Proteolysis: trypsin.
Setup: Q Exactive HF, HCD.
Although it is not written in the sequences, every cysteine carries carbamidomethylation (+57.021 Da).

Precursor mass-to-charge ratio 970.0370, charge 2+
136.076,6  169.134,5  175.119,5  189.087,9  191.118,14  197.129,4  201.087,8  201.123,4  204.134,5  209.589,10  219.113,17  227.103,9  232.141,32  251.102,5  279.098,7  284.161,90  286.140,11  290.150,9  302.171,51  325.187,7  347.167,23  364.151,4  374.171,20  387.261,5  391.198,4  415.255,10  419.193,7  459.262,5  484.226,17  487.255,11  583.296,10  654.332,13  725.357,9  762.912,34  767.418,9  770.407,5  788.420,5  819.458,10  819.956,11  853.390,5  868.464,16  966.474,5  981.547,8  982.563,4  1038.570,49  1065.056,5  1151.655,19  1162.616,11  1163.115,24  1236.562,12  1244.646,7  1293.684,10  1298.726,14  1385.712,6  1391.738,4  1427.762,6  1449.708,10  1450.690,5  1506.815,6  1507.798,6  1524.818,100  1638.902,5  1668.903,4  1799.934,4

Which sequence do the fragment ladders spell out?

For the precursor at m/z 970.0370 in charge state 2+, the neutral mass is 1938.059 Da.

y series read C-terminus first; origin at water plus a proton (19.018):
y1 175.119: +156.101 = R
y2 232.141: +57.022 = G
y3 347.167: +115.026 = maybe D
y4 484.226: +137.059 = H
y5 583.296: +99.070 = V
y6 654.332: +71.036 = A
y7 767.418: +113.086 = L/I
y8 868.464: +101.046 = T
y9 981.547: +113.083 = L/I
y10 1038.570: +57.023 = G
y11 1151.655: +113.085 = L/I
y12 1298.726: +147.071 = F
y13 1427.762: +129.036 = E
y14 1524.818: +97.056 = P
Between the last y ion and the whole peptide (MH+): 414.25 = a stretch of undetermined residues

Stepping through the b ions from the N-terminus, beginning from a proton (1.007):
b2 189.087: +188.080 = a gap, perhaps G + M, or S + T
b3 302.171: +113.084 = L/I
b4 415.255: +113.084 = L/I
b 788.420: +373.165 = a stretch of undetermined residues

What the steps support is [188.080 Da]LLPEFLGLTLAVH[115.026 Da]GR; they leave the rest open. I and L are not distinguished.

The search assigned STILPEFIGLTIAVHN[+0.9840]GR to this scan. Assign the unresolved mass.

188.080 = ST (calculated 188.080)
115.026 = N[+0.9840] (calculated 115.027)
The peptide's calculated mass is 1938.057 Da.

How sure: very high
Annotation:
ion	m/z
y1	175.12
y2	232.14
y3	347.17
y4	484.23
y5	583.30
y6	654.33
y7	767.42
y8	868.46
y9	981.55
y10	1038.57
y11	1151.66
y12	1298.73
y13	1427.76
y14	1524.82
y14++	762.91
y15++	819.46
b2	189.09
b3	302.17
b4	415.26
b7	788.42
y14-H2O	1506.82
y14-NH3	1507.80
b3-H2O	284.16
b7-H2O	770.41
a4	387.26
internal PE	227.10
internal PEF	374.17
internal LPEF	487.26
y15++ M+1	819.96